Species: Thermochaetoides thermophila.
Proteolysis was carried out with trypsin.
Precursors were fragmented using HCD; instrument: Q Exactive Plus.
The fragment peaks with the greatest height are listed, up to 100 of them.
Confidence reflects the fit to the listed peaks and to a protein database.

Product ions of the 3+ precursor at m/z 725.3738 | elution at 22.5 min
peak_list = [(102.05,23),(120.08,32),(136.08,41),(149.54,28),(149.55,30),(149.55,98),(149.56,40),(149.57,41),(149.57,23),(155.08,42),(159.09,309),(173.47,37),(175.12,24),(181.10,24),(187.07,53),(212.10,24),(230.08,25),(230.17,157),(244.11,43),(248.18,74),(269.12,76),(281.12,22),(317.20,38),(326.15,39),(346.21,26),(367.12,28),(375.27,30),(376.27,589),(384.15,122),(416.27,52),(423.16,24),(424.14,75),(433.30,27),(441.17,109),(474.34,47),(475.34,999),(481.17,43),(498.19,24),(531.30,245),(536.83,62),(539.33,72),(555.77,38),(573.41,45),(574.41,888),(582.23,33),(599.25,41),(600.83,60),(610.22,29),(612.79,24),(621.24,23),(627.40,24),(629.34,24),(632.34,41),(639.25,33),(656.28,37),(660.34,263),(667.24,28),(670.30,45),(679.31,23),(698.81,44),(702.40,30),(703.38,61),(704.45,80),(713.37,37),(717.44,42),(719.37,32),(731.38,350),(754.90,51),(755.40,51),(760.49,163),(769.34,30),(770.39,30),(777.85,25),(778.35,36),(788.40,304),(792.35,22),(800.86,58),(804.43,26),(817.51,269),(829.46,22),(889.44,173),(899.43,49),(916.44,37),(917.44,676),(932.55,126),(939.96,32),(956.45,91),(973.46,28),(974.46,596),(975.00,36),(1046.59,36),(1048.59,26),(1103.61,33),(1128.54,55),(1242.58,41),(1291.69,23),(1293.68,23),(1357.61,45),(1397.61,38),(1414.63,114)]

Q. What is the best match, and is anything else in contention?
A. [TMT6plex]-SVDEAGEGPGNDGWVVK[TMT6plex] [99%]

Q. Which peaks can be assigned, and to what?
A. 475.34 = y2 | 574.41 = y3 | 917.44 = b7 | 974.46 = b8 | 376.27 = y1 | 731.38 = b5 | 159.09 = imm(W) | 788.40 = b6 | 817.51 = y5 | 660.34 = b4 | 531.30 = b3 | 889.44 = a7 | 760.49 = y4 | 230.17 = tag ion | 932.55 = y6 | 384.15 = int(PGND) | 1414.63 = b13 | 441.17 = int(PGNDG) | 956.45 = b8-H2O | 269.12 = int(PGN) | 703.38 = a5 | 600.83 = y9²⁺ | 1128.54 = b10 | 187.07 = int(GE) | 416.27 = b2 | 899.43 = b7-H2O | 1357.61 = b12 | 244.11 = int(GW) | 155.08 = int(GP) | 632.34 = a4 | 1242.58 = b11 | 326.15 = int(GPGN) | 1397.61 = b13-NH3 | 317.20 = b1 | 713.37 = b5-H2O | 1046.59 = y7 | 1103.61 = y8 | 719.37 = p-H2O³⁺ | 770.39 = b6-H2O | 230.08 = int(ND) | 629.34 = y10²⁺ | 212.10 = int(GPG) | 102.05 = imm(E)

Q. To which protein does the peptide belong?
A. Tubulin-tyrosine ligase-like protein (CTHT_0042910, G0SAN5, Chaetomium thermophilum), residues 305 to 321.

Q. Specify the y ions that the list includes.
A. y1, y2, y3, y4, y5, y6, y7, y8, y9 and y10.

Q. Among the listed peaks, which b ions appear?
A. b1, b2, b3, b4, b5, b6, b7, b8, b10, b11, b12 and b13.